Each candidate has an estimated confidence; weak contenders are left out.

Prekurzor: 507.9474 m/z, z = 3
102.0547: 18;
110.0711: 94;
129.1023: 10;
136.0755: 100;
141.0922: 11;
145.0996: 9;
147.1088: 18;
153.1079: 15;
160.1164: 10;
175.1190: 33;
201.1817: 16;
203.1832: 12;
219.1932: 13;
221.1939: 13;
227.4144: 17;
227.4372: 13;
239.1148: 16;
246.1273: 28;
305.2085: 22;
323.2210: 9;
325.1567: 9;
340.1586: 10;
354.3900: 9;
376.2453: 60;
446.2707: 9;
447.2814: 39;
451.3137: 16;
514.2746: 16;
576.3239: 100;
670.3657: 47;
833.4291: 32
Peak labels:
| m/z | ion |
|---|---|
| 102.0547 | imm E |
| 110.0711 | imm H |
| 136.0755 | imm Y |
| 175.1190 | y(1) |
| 239.1148 | int(TH) |
| 340.1586 | int(THT) |
| 376.2453 | b(1) |
| 447.2814 | b(2) |
| 514.2746 | y(4) |
| 576.3239 | b(3) |
| 670.3657 | y(6) |
| 833.4291 | y(7) |
Sequences that fit:
* (itraq8)-AAEIYGVTHTR (prob. 99%)
PTMs: an iTRAQ 8-plex tag on the N-terminus; Formula: C60[13C]7H108N19[15N]O20; Theoretical neutral mass: 1520.8254 Da; Mass error: -3.3 ppm; Share of listed intensity explained: 69%; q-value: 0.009; Precursor neutral mass: 1520.820 Da

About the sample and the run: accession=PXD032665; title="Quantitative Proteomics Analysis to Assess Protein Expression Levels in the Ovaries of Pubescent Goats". The biological material was derived from Capra hircus. Sample conditions: strain: Anhui white goat; material: ovary; itraq mix: prepubertal and pubertal ovaries. Protease used: trypsin. MS used: Q Exactive HF.